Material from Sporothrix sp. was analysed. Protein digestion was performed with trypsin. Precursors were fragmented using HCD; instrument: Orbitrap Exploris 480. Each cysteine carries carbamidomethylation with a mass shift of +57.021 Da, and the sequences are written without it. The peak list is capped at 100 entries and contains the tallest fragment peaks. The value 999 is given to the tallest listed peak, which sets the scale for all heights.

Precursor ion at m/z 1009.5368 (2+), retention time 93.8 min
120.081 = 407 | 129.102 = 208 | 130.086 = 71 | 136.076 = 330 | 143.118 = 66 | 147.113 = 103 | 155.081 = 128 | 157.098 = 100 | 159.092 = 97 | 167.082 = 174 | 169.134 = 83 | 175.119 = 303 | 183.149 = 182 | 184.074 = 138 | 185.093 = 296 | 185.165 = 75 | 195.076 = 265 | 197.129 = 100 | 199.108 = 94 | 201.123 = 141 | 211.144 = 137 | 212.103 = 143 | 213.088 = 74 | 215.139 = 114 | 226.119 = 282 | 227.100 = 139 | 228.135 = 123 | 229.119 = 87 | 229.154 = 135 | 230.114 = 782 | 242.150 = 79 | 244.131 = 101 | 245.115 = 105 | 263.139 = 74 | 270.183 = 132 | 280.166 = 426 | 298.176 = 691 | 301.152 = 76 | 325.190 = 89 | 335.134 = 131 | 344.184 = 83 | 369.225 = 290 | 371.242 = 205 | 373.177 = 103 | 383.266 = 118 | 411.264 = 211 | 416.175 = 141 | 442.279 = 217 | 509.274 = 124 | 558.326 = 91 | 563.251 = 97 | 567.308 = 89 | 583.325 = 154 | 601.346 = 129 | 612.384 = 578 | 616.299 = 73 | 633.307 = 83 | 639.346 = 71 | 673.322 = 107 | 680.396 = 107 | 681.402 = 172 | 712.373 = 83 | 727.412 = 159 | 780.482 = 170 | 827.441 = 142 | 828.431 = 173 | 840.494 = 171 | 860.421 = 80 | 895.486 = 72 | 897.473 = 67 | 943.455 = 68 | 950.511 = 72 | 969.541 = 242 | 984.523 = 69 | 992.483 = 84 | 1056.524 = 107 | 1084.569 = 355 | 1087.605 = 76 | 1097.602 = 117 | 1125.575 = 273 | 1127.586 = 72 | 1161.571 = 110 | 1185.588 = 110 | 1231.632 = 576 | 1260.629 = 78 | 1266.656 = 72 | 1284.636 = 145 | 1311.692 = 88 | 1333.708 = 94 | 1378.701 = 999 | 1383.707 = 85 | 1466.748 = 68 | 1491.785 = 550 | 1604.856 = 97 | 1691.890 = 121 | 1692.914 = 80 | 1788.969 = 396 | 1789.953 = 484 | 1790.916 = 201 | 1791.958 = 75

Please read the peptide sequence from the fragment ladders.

The neutral mass calculated from the precursor m/z 1009.5368 and charge 2+ is 2017.059 Da.

From the C-terminus, the y series, with water plus one proton (19.018) as its origin:
y1 175.119: +156.101 = R
y3 371.242: +196.123 = a gap (could be P + V, in either order)
y4 442.279: +71.037 = A
y6 612.384: +170.105 = a gap (could be A + V, or G + L/I, in either order)
y7 727.412: +115.028 = D
y8 840.494: +113.082 = L/I
y9 969.541: +129.047 = E
y10 1084.569: +115.028 = D
y11 1231.632: +147.063 = F
y12 1378.701: +147.069 = F
y13 1491.785: +113.084 = L/I
y14 1604.856: +113.071 = L/I
y15 1691.890: +87.034 = S
Subtract the last y ion from the whole peptide (MH+): 326.18 = a gap, left open

Sequence with mass gaps: {326.18}SLLFFDELD{170.105}A{196.123}R. Each L may be isoleucine.

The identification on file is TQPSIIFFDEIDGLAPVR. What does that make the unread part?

TQP accounts for the 326.18 gap (calc. 326.159).
GL accounts for the 170.105 gap (calc. 170.106).
PV accounts for the 196.123 gap (calc. 196.121).
The whole peptide comes to 2017.052 Da, against 2017.059 measured.

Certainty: 0.99
Marked peaks: 120.081 imm F; 175.119 y1; 212.103 b2-H2O; 213.088 b2-NH3; 230.114 b2; 242.150 GLA internal; 280.166 PSI-H2O internal; 298.176 PSI internal; 371.242 y3; 411.264 PSII internal; 442.279 y4; 509.274 b5-H2O; 558.326 PSIIF internal; 612.384 y6; 727.412 y7; 840.494 y8; 969.541 y9; 1084.569 y10; 1231.632 y11; 1378.701 y12; 1491.785 y13; 1604.856 y14; 1691.890 y15; 1788.969 y16